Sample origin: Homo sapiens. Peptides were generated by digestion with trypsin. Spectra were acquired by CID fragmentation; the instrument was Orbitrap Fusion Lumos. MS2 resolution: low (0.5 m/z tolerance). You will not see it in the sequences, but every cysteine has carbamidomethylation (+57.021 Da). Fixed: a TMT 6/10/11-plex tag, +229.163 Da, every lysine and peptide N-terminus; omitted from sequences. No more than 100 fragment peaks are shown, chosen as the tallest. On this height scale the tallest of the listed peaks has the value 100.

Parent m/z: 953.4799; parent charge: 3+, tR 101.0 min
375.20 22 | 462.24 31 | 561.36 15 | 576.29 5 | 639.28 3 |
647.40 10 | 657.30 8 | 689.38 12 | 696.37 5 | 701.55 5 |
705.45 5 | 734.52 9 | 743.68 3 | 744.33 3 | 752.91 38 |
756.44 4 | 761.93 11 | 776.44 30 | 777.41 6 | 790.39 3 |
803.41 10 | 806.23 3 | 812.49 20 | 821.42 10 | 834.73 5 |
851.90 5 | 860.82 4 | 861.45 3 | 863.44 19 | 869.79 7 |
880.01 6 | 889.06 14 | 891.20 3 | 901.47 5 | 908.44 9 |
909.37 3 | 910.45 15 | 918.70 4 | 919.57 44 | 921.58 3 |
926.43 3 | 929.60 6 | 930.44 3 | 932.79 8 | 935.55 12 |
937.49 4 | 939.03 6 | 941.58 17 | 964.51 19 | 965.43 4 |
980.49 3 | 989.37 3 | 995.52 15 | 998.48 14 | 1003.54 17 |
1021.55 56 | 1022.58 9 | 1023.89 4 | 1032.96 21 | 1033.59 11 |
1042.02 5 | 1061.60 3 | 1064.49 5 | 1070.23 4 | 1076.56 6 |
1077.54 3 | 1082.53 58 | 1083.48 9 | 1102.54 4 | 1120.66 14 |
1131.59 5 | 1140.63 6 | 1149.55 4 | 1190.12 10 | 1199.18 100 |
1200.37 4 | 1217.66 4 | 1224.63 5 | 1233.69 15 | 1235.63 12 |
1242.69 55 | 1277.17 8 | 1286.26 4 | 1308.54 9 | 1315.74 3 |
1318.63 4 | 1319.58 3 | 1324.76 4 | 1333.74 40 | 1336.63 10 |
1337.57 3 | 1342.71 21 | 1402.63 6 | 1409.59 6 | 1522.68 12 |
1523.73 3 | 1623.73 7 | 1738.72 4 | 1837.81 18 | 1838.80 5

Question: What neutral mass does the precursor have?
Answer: Using (m/z − 1.00728) × 3, the mass is 2857.418 Da.

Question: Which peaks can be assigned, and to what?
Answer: {"y3": 375.20, "y4": 462.24, "y5": 561.36, "y6": 689.38, "y7": 776.44, "y8": 863.44, "y9": 964.51, "y10": 1021.55, "y11": 1120.66, "y12": 1235.63, "y13": 1336.63, "y17(2+)": 889.06, "b3": 576.29, "b4": 647.40, "b5": 734.52, "b6": 821.42, "b7": 908.44, "b8": 995.52, "b9": 1082.53, "b11": 1308.54, "b12": 1409.59, "b13": 1522.68, "b13(2+)": 761.93, "b14": 1623.73, "b14(2+)": 812.49, "b15": 1738.72, "b16": 1837.81, "b16(2+)": 919.57, "b18(2+)": 998.48, "b19(2+)": 1042.02, "b21(2+)": 1149.55, "b22(2+)": 1199.18, "b23(2+)": 1242.69, "b24(2+)": 1286.26, "b25(2+)": 1342.71, "y10-H2O": 1003.54, "y11-H2O": 1102.54, "y12-H2O": 1217.66, "y13-H2O": 1318.63, "b9-H2O": 1064.49, "b13-H2O(2+)": 752.91, "b16-H2O(2+)": 910.45, "b17-H2O(2+)": 939.03, "b19-H2O(2+)": 1032.96, "b20-H2O(2+)": 1076.56, "b21-H2O(2+)": 1140.63, "b22-H2O(2+)": 1190.12, "b23-H2O(2+)": 1233.69, "b24-H2O(2+)": 1277.17, "b25-H2O(2+)": 1333.74, "b6-H2O or b14-H2O(2+)": 803.41, "y7 M+1": 777.41, "b7 M+1": 909.37, "y9 M+1": 965.43, "y10 M+1": 1022.58, "b9 M+1": 1083.48, "y13-H2O M+1": 1319.58, "y13 M+1": 1337.57, "b13 M+1": 1523.73, "b16 M+1": 1838.80}

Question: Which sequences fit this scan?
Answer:
- AFQASSSSSPETLTDVGTSSQVSSLR [99%]

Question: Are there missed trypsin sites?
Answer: None present.

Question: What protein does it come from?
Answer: Protein FAM221A (FAM221A, A4D161), residues 234 to 259.

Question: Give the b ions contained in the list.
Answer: b3, b4, b5, b6, b7, b8, b9, b11, b12, b13, b14, b15, b16, b18, b19, b21, b22, b23, b24 and b25.

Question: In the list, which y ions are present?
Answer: y3, y4, y5, y6, y7, y8, y9, y10, y11, y12, y13 and y17.